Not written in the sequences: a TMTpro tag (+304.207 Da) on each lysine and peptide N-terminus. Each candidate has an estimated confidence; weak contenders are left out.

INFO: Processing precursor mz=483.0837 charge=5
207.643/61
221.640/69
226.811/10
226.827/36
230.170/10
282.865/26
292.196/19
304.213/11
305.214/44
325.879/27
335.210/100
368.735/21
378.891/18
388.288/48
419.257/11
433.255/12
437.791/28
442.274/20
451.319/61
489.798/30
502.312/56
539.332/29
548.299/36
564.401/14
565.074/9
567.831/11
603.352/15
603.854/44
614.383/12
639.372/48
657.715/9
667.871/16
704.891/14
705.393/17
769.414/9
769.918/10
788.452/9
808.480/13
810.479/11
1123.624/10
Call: HKEMAEVLEERK
Confidence: 0.99
Modifications: only the fixed ones
Calculated mass: 2410.3824 Da
Precursor mass error: -0.1 ppm
Matched intensity: 67%
Cleavages seen: 11 of 11
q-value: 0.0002
Organism: Bdellovibrio bacteriovorus
Precursor neutral mass: 2410.382 Da
Annotated peaks:
b1++: 221.640
b2+++: 292.196
y2++: 304.213
whole tag: 305.214
b3+++: 335.210
y3++: 368.735
b4+++: 378.891
y4++: 433.255
b2++: 437.791
b1: 442.274
y1: 451.319
y5++: 489.798
b3++: 502.312
y6++: 539.332
b4++: 567.831
b5++: 603.352
y7++: 603.854
y8++: 639.372
b6++: 667.871
y9++: 704.891
y9++ iso1: 705.393
y10++: 769.414
y10++ iso1: 769.918

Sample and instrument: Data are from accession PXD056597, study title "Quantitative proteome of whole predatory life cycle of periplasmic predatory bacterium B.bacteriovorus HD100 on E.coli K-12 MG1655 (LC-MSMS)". The sample comes from Bdellovibrio bacteriovorus HD100. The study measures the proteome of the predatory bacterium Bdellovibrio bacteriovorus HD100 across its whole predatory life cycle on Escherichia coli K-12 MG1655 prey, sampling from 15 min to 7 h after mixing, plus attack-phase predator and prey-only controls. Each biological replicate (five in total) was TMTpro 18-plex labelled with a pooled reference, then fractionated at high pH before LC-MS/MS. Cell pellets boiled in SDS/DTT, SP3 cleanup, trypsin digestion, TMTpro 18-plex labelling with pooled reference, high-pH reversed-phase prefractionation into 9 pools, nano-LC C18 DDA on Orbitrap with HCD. Experimental condition: strain: HD100 and K-12 MG1655; material: cell pellet; genotype: wild type; medium: Ca/HEPES buffer. The proteins had been digested by trypsin. Source instrument: Orbitrap Fusion Lumos.